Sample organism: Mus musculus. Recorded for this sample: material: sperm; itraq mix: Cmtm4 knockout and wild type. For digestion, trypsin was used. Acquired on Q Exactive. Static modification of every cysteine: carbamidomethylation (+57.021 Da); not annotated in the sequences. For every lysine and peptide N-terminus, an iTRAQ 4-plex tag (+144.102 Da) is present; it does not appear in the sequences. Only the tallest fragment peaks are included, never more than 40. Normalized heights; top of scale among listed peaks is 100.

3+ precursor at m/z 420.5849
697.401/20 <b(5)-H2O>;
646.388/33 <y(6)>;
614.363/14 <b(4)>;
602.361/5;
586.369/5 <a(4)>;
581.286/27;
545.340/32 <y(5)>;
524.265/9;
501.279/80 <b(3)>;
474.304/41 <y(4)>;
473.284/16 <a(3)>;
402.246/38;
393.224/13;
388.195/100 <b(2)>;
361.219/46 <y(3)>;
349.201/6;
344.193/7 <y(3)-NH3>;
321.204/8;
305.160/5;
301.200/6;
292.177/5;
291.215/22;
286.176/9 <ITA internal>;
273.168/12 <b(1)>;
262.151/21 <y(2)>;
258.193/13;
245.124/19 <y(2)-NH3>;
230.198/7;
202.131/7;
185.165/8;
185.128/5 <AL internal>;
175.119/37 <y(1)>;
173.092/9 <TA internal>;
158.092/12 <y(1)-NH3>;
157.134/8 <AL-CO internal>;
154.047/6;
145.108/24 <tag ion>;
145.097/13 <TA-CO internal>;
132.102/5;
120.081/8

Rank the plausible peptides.
QDLITALVSR (high)

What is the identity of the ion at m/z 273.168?
m/z 273.168 is labelled b(1), which refers to the first residue (Q), charge 1+.